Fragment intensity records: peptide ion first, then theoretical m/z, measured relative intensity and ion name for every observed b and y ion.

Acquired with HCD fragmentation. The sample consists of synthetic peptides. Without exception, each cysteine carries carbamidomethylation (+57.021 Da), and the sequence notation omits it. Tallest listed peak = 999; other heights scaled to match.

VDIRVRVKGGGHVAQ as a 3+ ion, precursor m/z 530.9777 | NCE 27
147.076: 999 (y1), 218.114: 425 (y2), 317.182: 52 (y3), 637.876: 516 (b12++), 687.410: 616 (b13++), 722.928: 582 (b14++)

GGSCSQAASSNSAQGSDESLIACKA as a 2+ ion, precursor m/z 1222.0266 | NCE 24
218.150: 165 (y2), 378.181: 351 (y3), 449.218: 999 (y4), 562.302: 286 (y5), 577.203: 118 (b6), 648.241: 237 (b7)
675.386: 114 (y6), 719.278: 296 (b8), 762.418: 139 (y7), 806.310: 112 (b9), 891.460: 90 (y8), 893.342: 76 (b10)
997.958: 45 (y20++), 1006.487: 91 (y9), 1007.385: 81 (b11), 1041.474: 35 (y21++), 1093.519: 82 (y10), 1094.417: 97 (b12)
1121.489: 28 (y22++), 1150.541: 425 (y11), 1165.005: 60 (y23++), 1165.454: 93 (b13), 1278.599: 165 (y12), 1293.512: 177 (b14)
1349.637: 124 (y13), 1436.669: 177 (y14), 1550.712: 128 (y15), 1637.744: 188 (y16), 1681.635: 44 (b18), 1724.776: 323 (y17)
1795.813: 183 (y18), 1866.850: 139 (y19), 1881.752: 53 (b20), 1994.836: 140 (b21)

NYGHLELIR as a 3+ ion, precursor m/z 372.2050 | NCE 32
144.605: 17 (y2++), 175.119: 675 (y1), 201.147: 43 (y3++), 278.114: 8 (b2), 288.203: 999 (y2), 390.740: 446 (y6++)
401.287: 820 (y3), 419.251: 675 (y7++), 472.194: 4 (b4), 500.782: 48 (y8++), 530.330: 642 (y4), 643.414: 953 (y5)
780.473: 81 (y6), 837.494: 30 (y7)

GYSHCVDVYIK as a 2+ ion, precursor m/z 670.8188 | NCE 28
147.113: 489 (y1), 221.092: 116 (b2), 260.197: 392 (y2), 308.124: 68 (b3), 423.260: 247 (y3), 445.183: 217 (b4)
459.692: 56 (b8++), 517.260: 829 (y8++), 522.329: 434 (y4), 541.224: 134 (b9++), 560.776: 999 (y9++), 605.214: 170 (b5)
637.356: 170 (y5), 642.308: 97 (y10++), 704.282: 133 (b6), 736.424: 199 (y6), 819.309: 473 (b7), 896.455: 699 (y7)
918.377: 573 (b8), 1033.514: 194 (y8), 1081.441: 859 (b9), 1120.546: 196 (y9), 1194.525: 397 (b10)

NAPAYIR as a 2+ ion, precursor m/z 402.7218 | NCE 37
175.119: 999 (y1), 186.087: 39 (b2), 288.203: 138 (y2), 310.182: 122 (y5++), 451.266: 445 (y3), 522.303: 958 (y4)
619.356: 590 (y5)

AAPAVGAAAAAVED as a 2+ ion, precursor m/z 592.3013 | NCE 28
134.045: 270 (y1), 143.081: 117 (b2), 240.134: 147 (b3), 263.087: 745 (y2), 311.171: 267 (b4), 362.156: 253 (y3)
410.240: 355 (b5), 433.193: 87 (y4), 467.261: 266 (b6), 504.230: 112 (y5), 538.298: 380 (b7), 575.267: 70 (y6)
609.336: 491 (b8), 646.304: 71 (y7), 680.373: 999 (b9), 751.410: 480 (b10), 774.363: 85 (y9), 822.447: 706 (b11)
873.431: 55 (y10), 921.515: 212 (b12), 1050.558: 42 (b13)

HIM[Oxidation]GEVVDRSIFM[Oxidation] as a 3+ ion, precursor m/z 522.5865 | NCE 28
166.053: 999 (y1), 251.150: 290 (b2), 292.628: 65 (b5++), 313.122: 427 (y2), 342.163: 39 (b6++), 398.186: 103 (b3)
426.206: 27 (y3), 442.221: 92 (y7++), 527.261: 38 (b9++), 570.777: 336 (b10++), 584.250: 185 (b5), 627.319: 653 (b11++)
669.339: 130 (y5), 683.318: 334 (b6), 700.853: 639 (b12++), 784.366: 365 (y6), 883.434: 194 (y7)

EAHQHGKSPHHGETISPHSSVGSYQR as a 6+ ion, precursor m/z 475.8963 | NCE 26
175.119: 150 (y1), 233.624: 175 (y3++), 277.140: 104 (y4++), 303.178: 999 (y2), 416.199: 159 (b11+++), 435.206: 61 (b12+++)
438.210: 29 (b8++), 466.241: 661 (y3), 478.220: 117 (b13+++), 510.746: 56 (y9++), 511.903: 130 (b14+++), 549.598: 47 (b15+++)
553.273: 239 (y4), 555.265: 204 (b10++), 559.273: 57 (y10++), 578.608: 88 (b16+++), 603.263: 76 (b5), 610.294: 119 (y5)
766.697: 108 (b22+++), 767.351: 50 (b14++)

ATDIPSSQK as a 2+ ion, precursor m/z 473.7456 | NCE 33
147.113: 180 (y1), 173.092: 128 (b2), 273.648: 31 (y5++), 275.171: 45 (y2), 288.119: 233 (b3), 362.203: 115 (y3)
449.235: 89 (y4), 546.288: 999 (y5), 659.372: 142 (y6), 774.399: 224 (y7)

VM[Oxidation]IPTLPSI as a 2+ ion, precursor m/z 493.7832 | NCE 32
132.102: 308 (y1), 219.134: 318 (y2), 247.111: 496 (b2), 316.187: 999 (y3), 360.195: 465 (b3), 558.296: 469 (b5)
671.380: 444 (b6)